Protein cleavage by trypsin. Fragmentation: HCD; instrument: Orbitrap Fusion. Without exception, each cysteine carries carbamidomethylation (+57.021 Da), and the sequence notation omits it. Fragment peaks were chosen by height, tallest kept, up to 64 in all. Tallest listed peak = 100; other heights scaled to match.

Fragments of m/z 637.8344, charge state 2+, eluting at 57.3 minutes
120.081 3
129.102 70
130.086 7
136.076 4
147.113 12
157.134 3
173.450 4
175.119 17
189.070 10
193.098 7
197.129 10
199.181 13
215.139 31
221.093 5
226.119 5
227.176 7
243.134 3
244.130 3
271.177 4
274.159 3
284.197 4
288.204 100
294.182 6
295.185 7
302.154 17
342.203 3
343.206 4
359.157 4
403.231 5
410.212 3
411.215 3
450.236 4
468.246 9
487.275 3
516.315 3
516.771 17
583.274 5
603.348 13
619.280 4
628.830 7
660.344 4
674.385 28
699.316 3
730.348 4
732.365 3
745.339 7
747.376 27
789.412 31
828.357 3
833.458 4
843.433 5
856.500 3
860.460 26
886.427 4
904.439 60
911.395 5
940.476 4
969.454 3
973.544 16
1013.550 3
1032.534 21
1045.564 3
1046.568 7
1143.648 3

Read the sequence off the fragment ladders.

With a charge of 2+, the precursor at m/z 637.8344 amounts to 1273.654 Da as a neutral molecule.

Series: y; read from: C-terminus; start: water plus a proton (19.018):
y1 175.119: +156.101 = R
y2 288.204: +113.085 = L/I
y3 403.231: +115.027 = D
y4 516.315: +113.084 = L/I
y5 603.348: +87.033 = S
y6 674.385: +71.037 = A
y7 789.412: +115.027 = D
y8 904.439: +115.027 = D
y9 1032.534: +128.095 = K
From the last y ion to the intact peptide (MH+): 242.13 = possibly E + L/I, or K + N (order not shown)

Sequence with mass gaps: {242.13}KDDASLDLR. L = Leu or Ile.

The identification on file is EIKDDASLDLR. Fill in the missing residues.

EI accounts for the 242.13 gap (calc. 242.127).
Total: 1273.651 Da calculated, 1273.654 Da from the precursor.

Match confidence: 0.99
Annotated peaks:
m/z 175.119: y1
m/z 215.139: a2
m/z 243.134: b2
m/z 244.130: int. KD
m/z 271.177: y2-NH3
m/z 288.204: y2
m/z 342.203: int. LDL
m/z 359.157: int. KDD
m/z 403.231: y3
m/z 468.246: b4-H2O
m/z 516.315: y4
m/z 516.771: y9^2
m/z 583.274: b5-H2O
m/z 603.348: y5
m/z 628.830: precursor-H2O^2
m/z 674.385: y6
m/z 789.412: y7
m/z 886.427: y8-H2O
m/z 904.439: y8
m/z 969.454: b9-H2O
m/z 1032.534: y9
Probably co-isolated: MGILLSNNREK [z=2] - y1 147.113, b2 189.070, b3 302.154, y5 660.344, y6 747.376, y7 860.460, y8 973.544, y10 1143.648